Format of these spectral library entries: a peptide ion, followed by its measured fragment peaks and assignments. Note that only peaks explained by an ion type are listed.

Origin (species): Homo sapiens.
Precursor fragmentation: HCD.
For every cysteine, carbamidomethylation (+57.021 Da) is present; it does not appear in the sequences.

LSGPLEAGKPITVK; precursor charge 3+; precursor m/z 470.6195
127.087 | 11 internal GP-28;
129.103 | 25 y1-18;
130.087 | 11 y1-17;
147.113 | 22 y1;
155.082 | 20 internal GP;
173.129 | 39 a2;
183.113 | 6 b2-18;
183.150 | 19 internal PL-28;
186.125 | 5 internal GK;
201.124 | 38 b2;
211.144 | 11 internal PL;
224.103 | 5 internal SGP-18;
228.171 | 3 y2-18;
240.135 | 4 b3-18;
242.114 | 19 internal SGP;
246.182 | 10 y2;
268.167 | 11 internal GPL;
279.187 | 3 y5^2;
294.183 | 4 internal PIT-18;
312.192 | 6 internal PIT;
327.204 | 14 a4;
337.188 | 6 b4-18;
340.188 | 10 internal PLE;
347.230 | 10 y3;
355.197 | 6 b4;
384.907 | 4 y11^3;
397.211 | 7 internal GPLE;
407.263 | 5 y8^2;
462.782 | 8 y9-18^2;
528.329 | 8 y10^2;
539.361 | 4 y5-18;
557.368 | 45 y5;
576.855 | 46 y11^2;
596.363 | 8 y12-18^2;
605.366 | 70 y12^2;
639.878 | 8 y13-18^2;
648.882 | 100 y13^2;
685.462 | 7 y6;
742.484 | 44 y7;
813.521 | 65 y8;
924.551 | 9 y9-18;
942.565 | 50 y9;
950.531 | 3 b10;
1055.651 | 16 y10;
1063.614 | 6 b11
P(correct): 99%